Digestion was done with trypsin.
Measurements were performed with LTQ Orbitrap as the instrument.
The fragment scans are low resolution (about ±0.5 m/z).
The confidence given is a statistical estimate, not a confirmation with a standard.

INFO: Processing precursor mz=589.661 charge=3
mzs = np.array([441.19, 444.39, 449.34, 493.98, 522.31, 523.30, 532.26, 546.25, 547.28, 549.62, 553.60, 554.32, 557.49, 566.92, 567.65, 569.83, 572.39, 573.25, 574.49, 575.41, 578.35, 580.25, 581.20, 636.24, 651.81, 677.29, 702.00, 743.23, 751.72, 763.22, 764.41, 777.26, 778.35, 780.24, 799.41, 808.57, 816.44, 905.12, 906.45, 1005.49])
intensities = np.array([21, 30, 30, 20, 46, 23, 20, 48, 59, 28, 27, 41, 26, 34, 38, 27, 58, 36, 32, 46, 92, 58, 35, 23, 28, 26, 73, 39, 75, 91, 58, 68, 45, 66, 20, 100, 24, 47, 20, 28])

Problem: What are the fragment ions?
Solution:
| m/z | ion |
|---|---|
| 522.31 | b5 |
| 553.60 | b10²⁺ |
| 566.92 | y9²⁺ |
| 702.00 | b12²⁺ |
| 751.72 | b13²⁺ |
| 763.22 | b7 |
| 764.41 | b7+i |
| 777.26 | y6 |
| 780.24 | y13²⁺ |
| 799.41 | b14-NH3²⁺ or b14-H2O²⁺ |
| 905.12 | y7 |

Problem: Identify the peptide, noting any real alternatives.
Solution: HAVTLLQVQDC(cam)HVLK(+6) (confidence 99%)

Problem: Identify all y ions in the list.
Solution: y6, y7, y9 and y13.

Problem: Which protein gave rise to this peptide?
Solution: Large ribosomal subunit protein uL3m (Mrpl3, Q99N95), residues 117 to 131.

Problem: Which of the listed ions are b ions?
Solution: b5, b7, b10, b12 and b13.